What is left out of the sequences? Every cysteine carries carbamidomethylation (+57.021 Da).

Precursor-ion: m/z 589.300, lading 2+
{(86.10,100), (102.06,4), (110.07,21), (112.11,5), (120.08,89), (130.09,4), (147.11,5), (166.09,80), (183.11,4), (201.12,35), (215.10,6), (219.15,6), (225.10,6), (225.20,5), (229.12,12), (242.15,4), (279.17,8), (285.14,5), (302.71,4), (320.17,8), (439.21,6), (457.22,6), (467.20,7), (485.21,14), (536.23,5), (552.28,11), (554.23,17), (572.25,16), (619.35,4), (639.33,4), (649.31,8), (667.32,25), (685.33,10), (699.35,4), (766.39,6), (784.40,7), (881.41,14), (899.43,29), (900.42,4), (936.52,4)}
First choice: EAFHSLVDLF
Probability: 99%
Intensity explained: 85%; Bonds covered: 6 of 9; Source protein: Choline/carnitine acyltransferase domain-containing protein (cpt-5, G5EG54); Position in protein: 726-735; Protein's organism: Caenorhabditis elegans; Residues the ladder does not order: E1-H4
Fragment assignments:
166.09 → y1
279.17 → y2
485.21 → b4
572.25 → b5
685.33 → b6
784.40 → b7
899.43 → b8
467.20 → b4-18
554.23 → b5-18
667.32 → b6-18
766.39 → b7-18
881.41 → b8-18
102.06 → a1
457.22 → a4
183.11 → int. SL-18
201.12 → int. SL
215.10 → int. VD
225.10 → int. HS
229.12 → int. DL
285.14 → int. FH
86.10 → imm. L/I
110.07 → imm. H
120.08 → imm. F

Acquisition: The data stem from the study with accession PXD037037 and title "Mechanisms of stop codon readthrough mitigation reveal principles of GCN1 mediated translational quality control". The study covers Caenorhabditis elegans and Homo sapiens. Enzyme used for proteolysis: trypsin. For these measurements the instrument was Q Exactive HF and fragmentation was done by HCD.